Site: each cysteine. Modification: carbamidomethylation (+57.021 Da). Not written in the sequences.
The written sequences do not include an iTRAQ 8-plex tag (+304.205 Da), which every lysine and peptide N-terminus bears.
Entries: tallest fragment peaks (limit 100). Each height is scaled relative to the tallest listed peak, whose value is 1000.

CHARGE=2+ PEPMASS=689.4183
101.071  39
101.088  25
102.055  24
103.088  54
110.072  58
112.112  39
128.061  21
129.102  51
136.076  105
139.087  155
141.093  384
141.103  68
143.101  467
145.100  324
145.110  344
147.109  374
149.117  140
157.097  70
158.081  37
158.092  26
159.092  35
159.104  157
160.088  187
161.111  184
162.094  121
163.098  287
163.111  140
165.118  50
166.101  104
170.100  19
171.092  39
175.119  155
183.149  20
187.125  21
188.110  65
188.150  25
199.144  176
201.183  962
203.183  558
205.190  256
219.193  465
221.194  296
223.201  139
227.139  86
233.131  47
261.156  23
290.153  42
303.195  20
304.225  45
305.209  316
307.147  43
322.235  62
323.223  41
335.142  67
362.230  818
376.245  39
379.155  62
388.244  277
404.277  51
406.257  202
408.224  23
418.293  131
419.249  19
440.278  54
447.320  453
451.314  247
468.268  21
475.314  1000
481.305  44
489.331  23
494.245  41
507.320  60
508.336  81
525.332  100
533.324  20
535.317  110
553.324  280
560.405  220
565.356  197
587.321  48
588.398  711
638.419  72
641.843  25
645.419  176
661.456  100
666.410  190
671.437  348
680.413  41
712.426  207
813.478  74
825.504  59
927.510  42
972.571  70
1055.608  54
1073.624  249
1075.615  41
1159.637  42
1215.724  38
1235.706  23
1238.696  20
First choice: TFIFGGK
Confidence in the match: 0.90
Alternatives: n/a
Molecular formula: C52[13C]14H104N14[15N]2O15 | Calculated monoisotopic mass: 1376.8277 Da | Mass error: -4.1 ppm
Marked peaks: intact tag (305.209), b1 (406.257), y1 (451.314), y2 (508.336), a2 (525.332), b2-H2O (535.317), b2 (553.324), y3 (565.356), a3 (638.419), b3 (666.410), precursor-H2O 2+ (680.413), y4 (712.426), b4 (813.478), y5 (825.504), b6 (927.510), y6 (972.571)

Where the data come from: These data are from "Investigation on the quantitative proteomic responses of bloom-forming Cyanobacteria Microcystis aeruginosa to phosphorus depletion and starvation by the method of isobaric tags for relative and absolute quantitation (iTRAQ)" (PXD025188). Material from Microcystis aeruginosa was analysed. Recorded for this sample: strain: FACHB-905; material: cells; medium: BG-11 with varied phosphorus; time: 7 days; mixed conditions: phosphorus 5.4 mg/L (2 replicates), 0.054 mg/L (3 replicates), 0 mg/L (3 replicates); fraction: SCX fraction 8. The proteins were cleaved with trypsin. Spectra from Q Exactive HF, fragmentation method HCD.